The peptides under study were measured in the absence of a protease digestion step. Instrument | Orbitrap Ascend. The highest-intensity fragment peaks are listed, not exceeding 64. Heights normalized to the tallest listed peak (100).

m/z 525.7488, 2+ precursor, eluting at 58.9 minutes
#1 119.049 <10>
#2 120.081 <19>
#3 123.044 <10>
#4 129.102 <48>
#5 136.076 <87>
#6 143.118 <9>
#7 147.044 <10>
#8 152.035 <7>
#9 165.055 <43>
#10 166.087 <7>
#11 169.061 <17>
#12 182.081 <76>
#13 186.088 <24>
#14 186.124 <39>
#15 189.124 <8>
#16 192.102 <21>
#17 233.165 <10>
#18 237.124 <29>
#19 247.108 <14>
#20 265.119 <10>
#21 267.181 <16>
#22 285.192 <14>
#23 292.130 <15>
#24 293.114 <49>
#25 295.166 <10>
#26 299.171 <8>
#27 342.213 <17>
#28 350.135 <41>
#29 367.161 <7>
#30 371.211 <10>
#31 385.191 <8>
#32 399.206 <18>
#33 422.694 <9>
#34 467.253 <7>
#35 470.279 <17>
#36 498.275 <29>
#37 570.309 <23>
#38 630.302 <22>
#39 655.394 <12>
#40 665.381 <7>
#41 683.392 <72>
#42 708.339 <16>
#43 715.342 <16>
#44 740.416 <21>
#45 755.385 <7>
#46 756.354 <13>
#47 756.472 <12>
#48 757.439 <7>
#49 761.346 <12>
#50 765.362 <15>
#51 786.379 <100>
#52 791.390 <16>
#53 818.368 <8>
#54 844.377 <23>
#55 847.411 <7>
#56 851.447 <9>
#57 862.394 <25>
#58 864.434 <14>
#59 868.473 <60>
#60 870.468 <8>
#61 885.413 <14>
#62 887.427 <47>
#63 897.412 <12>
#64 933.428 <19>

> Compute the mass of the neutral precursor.
1049.483 Da, from (m/z − 1.00728) × 2.

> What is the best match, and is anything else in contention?
YTATRYEF (prob. 99%)

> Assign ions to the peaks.
786.379 y6 | 136.076 Y immonium | 887.427 y7 | 237.124 a2 | 120.081 F immonium | 715.342 y5 | 885.413 b7 | 247.108 b2-H2O | 265.119 b2 | 166.087 y1
Likely also present: GKVGPMIGQY/2 at m/z 525.28, with 182.081 y1 | 186.124 b2 | 285.192 b3 | 342.213 b4 | 367.161 y3 | 570.309 b6 | 683.392 b7 | 708.339 y6 | 740.416 b8 | 765.362 y7 | 864.434 y8 | 868.473 b9